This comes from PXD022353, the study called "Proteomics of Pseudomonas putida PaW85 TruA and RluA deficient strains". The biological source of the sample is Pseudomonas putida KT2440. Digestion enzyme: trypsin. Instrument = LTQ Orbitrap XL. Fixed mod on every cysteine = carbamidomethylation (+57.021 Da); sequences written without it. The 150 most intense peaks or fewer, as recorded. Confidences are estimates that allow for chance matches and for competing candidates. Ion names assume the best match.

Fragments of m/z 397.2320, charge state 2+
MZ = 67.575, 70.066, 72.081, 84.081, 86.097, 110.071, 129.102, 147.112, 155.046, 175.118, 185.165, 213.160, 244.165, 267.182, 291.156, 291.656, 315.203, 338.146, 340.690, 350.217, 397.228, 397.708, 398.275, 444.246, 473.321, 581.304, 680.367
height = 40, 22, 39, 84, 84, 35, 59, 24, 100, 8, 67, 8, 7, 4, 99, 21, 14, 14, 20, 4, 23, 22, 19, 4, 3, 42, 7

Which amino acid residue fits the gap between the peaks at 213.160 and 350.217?
Peak-to-peak difference 137.057; matches histidine (H), residue mass 137.059.

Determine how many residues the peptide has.
Residues: 7.

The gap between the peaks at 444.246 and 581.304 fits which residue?
The spacing comes out at 137.058. That corresponds to histidine (H), residue mass 137.059.

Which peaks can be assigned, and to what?
  70.066 imm. P
  72.081 imm. V
  84.081 imm. K-NH3
  86.097 imm. L/I
  110.071 imm. H
  129.102 y1-H2O
  147.112 y1
  185.165 a2
  213.160 b2
  244.165 y2
  291.156 y5++
  291.656 y5++ iso1
  315.203 y3
  338.146 int. HEA
  340.690 y6++
  350.217 b3
  444.246 y4
  581.304 y5
  680.367 y6

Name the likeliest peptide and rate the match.
#1 LVHEAPK: very strong, 99%